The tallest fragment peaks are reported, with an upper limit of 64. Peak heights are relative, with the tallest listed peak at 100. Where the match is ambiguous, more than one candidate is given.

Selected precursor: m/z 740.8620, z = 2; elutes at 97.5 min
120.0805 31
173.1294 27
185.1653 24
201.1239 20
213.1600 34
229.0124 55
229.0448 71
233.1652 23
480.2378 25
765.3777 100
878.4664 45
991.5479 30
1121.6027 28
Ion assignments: y4 480.2378, y7 +GLD 765.3777, y8 +L 878.4664, y9 +L 991.5479, immonium F 120.0805
Top hit: DSASELLGLDFGEK
Confidence: 90%
Elemental formula: C64H101N15O25; Intensity explained: 45%; Protein match: Ribosomal protein S6 kinase delta-1 (RPS6KC1, Q96S38); Protein positions: 607-620; Species: Homo sapiens; Observed mass: 1479.709 Da; Residues the ladder does not order: D1-E5, G8-D10, F11-K14

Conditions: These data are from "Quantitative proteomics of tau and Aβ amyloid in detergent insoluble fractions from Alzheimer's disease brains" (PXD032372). Biological source: Homo sapiens. Recorded for this sample: material: frontal cortex; clinical group: Alzheimer's disease. Peptides were generated by digestion with trypsin. Data were collected with HCD fragmentation on Orbitrap Eclipse.